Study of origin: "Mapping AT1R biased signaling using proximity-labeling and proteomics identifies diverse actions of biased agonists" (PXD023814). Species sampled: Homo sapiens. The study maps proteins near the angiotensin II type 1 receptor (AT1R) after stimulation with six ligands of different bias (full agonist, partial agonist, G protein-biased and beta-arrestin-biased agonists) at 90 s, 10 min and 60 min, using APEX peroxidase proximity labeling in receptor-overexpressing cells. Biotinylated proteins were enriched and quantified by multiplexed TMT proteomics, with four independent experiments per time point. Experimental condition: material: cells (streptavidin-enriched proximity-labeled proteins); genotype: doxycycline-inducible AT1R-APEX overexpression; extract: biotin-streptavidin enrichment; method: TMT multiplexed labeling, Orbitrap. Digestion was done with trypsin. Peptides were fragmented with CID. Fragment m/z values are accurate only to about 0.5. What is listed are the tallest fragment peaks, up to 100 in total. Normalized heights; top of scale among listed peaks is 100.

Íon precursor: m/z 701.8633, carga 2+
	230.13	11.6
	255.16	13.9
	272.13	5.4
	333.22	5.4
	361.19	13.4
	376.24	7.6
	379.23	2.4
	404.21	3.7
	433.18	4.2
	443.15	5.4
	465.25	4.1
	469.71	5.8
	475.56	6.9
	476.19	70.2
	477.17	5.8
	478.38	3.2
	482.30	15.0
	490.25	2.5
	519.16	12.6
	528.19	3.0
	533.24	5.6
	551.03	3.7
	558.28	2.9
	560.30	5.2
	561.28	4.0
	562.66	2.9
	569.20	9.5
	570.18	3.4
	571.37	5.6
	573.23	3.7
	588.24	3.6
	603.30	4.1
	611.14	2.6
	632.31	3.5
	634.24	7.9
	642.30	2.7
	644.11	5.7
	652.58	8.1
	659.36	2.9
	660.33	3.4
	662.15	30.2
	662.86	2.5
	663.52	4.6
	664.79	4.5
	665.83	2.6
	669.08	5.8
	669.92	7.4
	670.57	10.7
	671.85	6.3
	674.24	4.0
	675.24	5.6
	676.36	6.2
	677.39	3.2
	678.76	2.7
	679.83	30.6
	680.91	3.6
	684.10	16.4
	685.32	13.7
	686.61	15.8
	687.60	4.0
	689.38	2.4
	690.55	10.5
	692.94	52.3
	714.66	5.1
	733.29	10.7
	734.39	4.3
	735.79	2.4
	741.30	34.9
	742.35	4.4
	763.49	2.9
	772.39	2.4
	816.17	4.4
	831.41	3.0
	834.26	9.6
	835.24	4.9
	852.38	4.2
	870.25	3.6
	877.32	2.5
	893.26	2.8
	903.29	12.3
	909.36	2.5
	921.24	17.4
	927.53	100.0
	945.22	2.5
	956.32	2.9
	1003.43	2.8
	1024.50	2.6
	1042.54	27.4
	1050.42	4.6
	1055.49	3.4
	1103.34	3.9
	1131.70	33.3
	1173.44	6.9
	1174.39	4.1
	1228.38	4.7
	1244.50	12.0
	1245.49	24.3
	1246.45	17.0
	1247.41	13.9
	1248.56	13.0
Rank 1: [TMT6plex]-MDGEATSPLPR
Est. probability: 0.99
Modifications: a TMT 6/10/11-plex tag on the N-terminus; Elemental formula: C56[13C]4H100N15[15N]O20S; Mass error: -0.3 ppm; Intensity explained: 55%; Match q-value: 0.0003; Source protein: Pleckstrin homology-like domain family B member 1 (PHLDB1, Q86UU1); Location: 965-975; Protein's organism: Homo sapiens; Neutral mass: 1401.712 Da; Residues whose order the peaks leave open: P8-L9, P10-R11
Annotation:
255.16  y2-17
272.13  y2
333.22  a1
361.19  b1
465.25  y4-17
476.19  b2
477.17  b2 isotope
482.30  y4
533.24  b3
569.20  y5
570.18  y5 isotope
634.24  a4
662.15  b4
670.57  y6
692.94  precursor-18^2
733.29  b5
734.39  b5 isotope
741.30  y7
742.35  y7 isotope
834.26  b6
835.24  b6 isotope
852.38  y8-18
903.29  b7-18
909.36  y9-18
921.24  b7
927.53  y9
1024.50  y10-18
1042.54  y10
1131.70  b9